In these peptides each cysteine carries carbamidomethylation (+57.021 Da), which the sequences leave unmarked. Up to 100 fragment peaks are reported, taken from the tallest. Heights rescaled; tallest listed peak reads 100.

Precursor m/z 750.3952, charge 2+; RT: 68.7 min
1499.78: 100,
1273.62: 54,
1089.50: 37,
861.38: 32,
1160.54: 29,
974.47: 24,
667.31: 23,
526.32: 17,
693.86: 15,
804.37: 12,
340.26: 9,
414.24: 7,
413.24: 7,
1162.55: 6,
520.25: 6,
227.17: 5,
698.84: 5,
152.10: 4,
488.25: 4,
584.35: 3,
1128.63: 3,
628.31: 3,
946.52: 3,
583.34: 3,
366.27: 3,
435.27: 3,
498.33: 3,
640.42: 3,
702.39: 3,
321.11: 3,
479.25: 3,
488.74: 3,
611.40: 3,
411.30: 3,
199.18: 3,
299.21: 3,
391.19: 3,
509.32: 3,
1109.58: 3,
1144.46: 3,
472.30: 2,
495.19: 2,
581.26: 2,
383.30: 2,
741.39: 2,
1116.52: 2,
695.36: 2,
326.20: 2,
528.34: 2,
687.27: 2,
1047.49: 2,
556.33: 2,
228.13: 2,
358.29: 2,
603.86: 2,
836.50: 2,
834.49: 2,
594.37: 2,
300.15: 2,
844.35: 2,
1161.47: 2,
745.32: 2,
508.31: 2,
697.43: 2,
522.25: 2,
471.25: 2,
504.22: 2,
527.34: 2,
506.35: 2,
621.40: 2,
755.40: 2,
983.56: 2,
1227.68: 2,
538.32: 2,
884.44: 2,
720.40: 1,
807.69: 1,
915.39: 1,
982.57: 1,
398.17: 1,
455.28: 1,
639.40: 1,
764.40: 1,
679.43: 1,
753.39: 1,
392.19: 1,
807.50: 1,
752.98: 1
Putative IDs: {"LLLADIGHFESER": 0.99}
Modifications: none
Theoretical neutral mass: 1498.7780 Da
Precursor error: -1.4 ppm
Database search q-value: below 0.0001
Precursor neutral mass: 1498.776 Da
Stretches of unproven order: S11-R13
Fragment ions: 199.18 = a2 | 227.17 = b2 | 300.15 = internal-LAD | 340.26 = b3 | 411.30 = b4 | 413.24 = internal-LLAD | 498.33 = a5 | 508.31 = b5-H2O | 520.25 = y4 | 526.32 = b5 | 621.40 = b6-H2O | 628.31 = y11-H2O++ | 639.40 = b6 | 667.31 = y5 | 693.86 = y12++ | 741.39 = parent-H2O++ | 804.37 = y6 | 844.35 = y7-NH3 | 861.38 = y7 | 974.47 = y8 | 1089.50 = y9 | 1109.58 = b10 | 1160.54 = y10 | 1273.62 = y11 | 1499.78 = parent

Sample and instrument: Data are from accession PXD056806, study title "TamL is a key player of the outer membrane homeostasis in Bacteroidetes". Sample species: Flavobacterium johnsoniae. Experimental condition: medium: CYE medium. Enzyme used for proteolysis: trypsin. Measured on timsTOF Pro.